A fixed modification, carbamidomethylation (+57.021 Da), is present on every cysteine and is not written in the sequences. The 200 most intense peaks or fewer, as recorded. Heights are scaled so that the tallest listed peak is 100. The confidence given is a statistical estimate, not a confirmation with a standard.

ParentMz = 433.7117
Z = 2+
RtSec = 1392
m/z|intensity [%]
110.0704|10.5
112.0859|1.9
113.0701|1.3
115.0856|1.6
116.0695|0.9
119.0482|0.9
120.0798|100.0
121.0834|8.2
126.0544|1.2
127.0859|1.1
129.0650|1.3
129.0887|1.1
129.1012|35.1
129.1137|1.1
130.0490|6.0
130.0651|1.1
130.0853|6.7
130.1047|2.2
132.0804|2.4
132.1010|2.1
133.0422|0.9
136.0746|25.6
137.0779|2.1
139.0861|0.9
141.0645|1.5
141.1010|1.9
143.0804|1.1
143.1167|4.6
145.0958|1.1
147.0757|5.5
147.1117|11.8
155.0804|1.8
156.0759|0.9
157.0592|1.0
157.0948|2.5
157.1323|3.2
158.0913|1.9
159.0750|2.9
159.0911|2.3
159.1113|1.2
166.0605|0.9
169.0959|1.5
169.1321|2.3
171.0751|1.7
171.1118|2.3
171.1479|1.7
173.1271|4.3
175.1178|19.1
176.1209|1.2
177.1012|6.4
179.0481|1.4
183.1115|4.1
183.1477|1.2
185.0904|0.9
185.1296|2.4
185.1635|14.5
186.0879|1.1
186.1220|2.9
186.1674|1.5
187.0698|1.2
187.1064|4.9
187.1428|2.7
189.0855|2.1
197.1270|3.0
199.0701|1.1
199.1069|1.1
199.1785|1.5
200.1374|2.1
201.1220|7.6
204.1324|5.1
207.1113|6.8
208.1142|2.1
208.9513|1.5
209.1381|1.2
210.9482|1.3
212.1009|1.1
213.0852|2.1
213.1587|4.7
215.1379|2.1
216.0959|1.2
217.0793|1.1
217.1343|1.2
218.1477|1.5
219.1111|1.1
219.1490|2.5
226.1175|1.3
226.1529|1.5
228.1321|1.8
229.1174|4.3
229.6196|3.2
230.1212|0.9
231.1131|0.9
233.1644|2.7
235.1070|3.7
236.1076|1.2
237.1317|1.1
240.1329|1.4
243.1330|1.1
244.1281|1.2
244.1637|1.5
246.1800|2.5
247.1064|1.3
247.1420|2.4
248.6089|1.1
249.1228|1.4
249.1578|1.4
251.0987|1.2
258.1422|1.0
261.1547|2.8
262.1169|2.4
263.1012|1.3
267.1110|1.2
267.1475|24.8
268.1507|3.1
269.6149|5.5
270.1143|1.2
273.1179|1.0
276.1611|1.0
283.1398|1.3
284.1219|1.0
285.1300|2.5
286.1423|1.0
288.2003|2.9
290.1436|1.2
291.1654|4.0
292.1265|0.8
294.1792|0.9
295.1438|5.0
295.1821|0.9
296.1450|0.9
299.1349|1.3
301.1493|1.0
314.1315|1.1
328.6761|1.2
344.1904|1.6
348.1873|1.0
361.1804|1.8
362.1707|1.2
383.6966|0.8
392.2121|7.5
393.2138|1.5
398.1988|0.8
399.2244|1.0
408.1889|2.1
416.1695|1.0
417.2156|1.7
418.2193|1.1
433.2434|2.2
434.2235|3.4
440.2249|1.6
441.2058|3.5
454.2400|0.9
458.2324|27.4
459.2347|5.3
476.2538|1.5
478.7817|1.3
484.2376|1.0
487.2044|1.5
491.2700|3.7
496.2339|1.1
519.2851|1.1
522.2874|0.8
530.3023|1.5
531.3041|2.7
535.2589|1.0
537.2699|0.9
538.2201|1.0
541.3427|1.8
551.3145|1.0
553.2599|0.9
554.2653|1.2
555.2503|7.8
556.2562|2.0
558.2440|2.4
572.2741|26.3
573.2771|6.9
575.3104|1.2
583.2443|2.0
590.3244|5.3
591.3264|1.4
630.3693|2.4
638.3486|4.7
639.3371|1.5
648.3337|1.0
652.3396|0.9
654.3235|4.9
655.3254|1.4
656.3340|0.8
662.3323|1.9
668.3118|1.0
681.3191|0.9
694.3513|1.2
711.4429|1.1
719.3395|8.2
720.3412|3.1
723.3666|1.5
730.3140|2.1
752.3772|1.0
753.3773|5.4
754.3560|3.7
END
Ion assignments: y1 +R = 175.1178 | y2 +D = 290.1436 | y3 +A = 361.1804 | y4 +P = 458.2324 | y5 +N = 572.2741 | y6 +F = 719.3395 | b2 +FF = 295.1438 | y1-NH3 = 158.0913 | y2-NH3 = 273.1179 | y4-H2O = 440.2249 | y4-NH3 = 441.2058 | y5-H2O = 554.2653 | y5-NH3 = 555.2503 | a2 = 267.1475 | int. PA-CO = 141.1010 | int. AD-CO = 159.0750 | int. PA = 169.0959 | int. AD = 187.0698 | int. NP = 212.1009 | int. FN = 262.1169 | int. NPA = 283.1398 | int. PAD = 284.1219 | R-NH3 immonium = 112.0859 | F immonium = 120.0798 | R immonium = 129.1137 | F immonium 13C = 121.0834 | y1 13C = 176.1209 | a2 13C = 268.1507 | b2 13C = 296.1450 | y4 13C = 459.2347 | y5-NH3 13C = 556.2562 | y5 13C = 573.2771 | y6 13C = 720.3412
Hits:
- FFNPADR	98%
Theoretical neutral mass: 865.4083 Da | Bond coverage: 6 of 6 | Measured neutral mass: 865.409 Da

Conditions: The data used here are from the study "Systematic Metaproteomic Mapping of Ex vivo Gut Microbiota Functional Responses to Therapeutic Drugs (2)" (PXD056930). Experimental condition: organism: human gut metagenome; material: feces (ex vivo cultured gut microbiota). The proteins underwent trypsin digestion. The peptide ions were fragmented by HCD; the mass spectrometer was Orbitrap Exploris 480.